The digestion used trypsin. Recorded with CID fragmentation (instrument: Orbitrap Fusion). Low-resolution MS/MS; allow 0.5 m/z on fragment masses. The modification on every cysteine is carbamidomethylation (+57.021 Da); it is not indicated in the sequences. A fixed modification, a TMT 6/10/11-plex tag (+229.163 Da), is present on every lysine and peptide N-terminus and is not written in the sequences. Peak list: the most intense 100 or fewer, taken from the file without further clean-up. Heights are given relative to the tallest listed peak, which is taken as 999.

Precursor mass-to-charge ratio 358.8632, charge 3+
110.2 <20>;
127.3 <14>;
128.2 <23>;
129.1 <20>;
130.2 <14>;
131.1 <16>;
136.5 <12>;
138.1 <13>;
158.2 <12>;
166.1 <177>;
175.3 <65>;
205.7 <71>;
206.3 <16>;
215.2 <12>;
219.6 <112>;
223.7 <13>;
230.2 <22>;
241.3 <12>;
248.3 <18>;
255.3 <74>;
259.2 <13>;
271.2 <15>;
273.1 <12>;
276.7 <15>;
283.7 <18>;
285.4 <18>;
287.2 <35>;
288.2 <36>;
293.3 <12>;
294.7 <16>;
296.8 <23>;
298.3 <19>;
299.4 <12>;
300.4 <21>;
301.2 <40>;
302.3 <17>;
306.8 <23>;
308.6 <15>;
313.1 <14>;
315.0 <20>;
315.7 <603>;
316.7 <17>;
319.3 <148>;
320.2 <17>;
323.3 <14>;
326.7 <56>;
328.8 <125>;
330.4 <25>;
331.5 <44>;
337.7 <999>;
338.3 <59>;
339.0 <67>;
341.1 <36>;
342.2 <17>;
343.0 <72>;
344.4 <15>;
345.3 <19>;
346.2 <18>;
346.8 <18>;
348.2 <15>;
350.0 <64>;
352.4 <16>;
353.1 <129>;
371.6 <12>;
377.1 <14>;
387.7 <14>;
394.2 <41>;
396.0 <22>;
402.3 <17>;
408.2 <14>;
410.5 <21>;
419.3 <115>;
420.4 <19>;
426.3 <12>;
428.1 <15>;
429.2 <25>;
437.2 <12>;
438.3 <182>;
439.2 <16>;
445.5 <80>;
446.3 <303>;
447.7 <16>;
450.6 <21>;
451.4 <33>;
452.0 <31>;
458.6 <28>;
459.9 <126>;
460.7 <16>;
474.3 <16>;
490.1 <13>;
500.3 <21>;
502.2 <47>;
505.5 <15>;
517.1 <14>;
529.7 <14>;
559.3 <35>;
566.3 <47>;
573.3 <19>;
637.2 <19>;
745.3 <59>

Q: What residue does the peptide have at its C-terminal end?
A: R (arginine).

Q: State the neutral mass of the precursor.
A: Using (m/z − 1.00728) × 3, the mass is 1073.568 Da.

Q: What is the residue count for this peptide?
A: Residue count: 7.

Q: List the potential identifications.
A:
1. AHAM[Oxidation]MLR	near certain

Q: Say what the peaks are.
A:
110.2 imm. H
175.3 y1+
219.6 b2++
288.2 y2+
301.2 b1+
319.3 y5++
328.8 b4++
353.1 precursor-H2O+++
394.2 b5++
419.3 y3+
420.4 y3+ iso1
438.3 b2+
439.2 b2+ iso1
566.3 y4+